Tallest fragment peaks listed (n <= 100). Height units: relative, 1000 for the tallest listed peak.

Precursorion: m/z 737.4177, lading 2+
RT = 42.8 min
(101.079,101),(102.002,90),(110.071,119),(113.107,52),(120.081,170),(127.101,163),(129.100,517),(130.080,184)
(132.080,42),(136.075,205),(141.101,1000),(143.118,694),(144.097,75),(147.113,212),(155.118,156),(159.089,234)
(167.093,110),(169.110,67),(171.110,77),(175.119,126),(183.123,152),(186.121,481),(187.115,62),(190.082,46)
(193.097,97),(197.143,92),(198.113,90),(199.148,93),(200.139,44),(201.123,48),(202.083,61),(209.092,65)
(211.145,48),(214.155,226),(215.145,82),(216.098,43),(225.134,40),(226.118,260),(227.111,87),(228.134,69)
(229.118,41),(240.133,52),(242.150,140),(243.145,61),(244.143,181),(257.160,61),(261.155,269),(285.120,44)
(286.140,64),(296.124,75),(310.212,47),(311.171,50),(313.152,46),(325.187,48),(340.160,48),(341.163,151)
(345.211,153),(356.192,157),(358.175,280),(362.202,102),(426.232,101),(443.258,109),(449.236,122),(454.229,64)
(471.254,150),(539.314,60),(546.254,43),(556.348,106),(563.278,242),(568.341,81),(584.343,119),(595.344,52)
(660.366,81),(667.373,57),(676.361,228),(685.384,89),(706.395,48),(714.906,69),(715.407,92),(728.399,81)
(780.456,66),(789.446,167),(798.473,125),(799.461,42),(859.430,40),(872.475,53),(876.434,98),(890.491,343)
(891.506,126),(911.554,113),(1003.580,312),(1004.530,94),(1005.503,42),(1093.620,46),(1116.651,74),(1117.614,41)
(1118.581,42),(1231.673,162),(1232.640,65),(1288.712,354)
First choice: (cam)-KGDILTLLNSTNK (good, 85%)
Modified residues: carbamidomethylation on the N-terminus
Molecular formula: C63H112N18O22
Calculated monoisotopic mass: 1472.8199 Da
Precursor mass error: +0.7 ppm
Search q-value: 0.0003
What each peak is: 129.100 = y1-H2O, 147.113 = y1, 186.121 = b1, 225.134 = b2-H2O, 226.118 = b2-NH3, 243.145 = b2, 261.155 = y2, 286.140 = int(GDI), 340.160 = b3-H2O, 358.175 = b3, 362.202 = y3, 443.258 = a4, 449.236 = y4, 454.229 = b4-NH3, 471.254 = b4, 546.254 = y5-NH3, 556.348 = a5, 563.278 = y5, 584.343 = b5, 667.373 = b6-H2O, 676.361 = y6, 685.384 = b6, 728.399 = prec-H2O²⁺, 780.456 = b7-H2O, 789.446 = y7, 798.473 = b7, 872.475 = y8-H2O, 890.491 = y8, 911.554 = b8, 1003.580 = y9, 1116.651 = y10, 1231.673 = y11, 1288.712 = y12

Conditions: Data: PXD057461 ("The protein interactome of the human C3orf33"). Taxonomy: Homo sapiens. RIPA/IP buffer lysis, anti-Flag M2 magnetic bead pull-down, 3xFlag peptide elution, reduction, alkylation, trypsin digestion, C18 desalting; LC-MS/MS on Q Exactive. Sample conditions: strain: U2OS; material: cells; genotype: stable expression of 3xFlag-tagged C3orf33; treatment: anti-Flag affinity purification; medium: DMEM high glucose with 10% FBS; extract: anti-Flag bead eluate (3xFlag peptide competition). Proteins were cut into peptides with trypsin. Recorded on Q Exactive.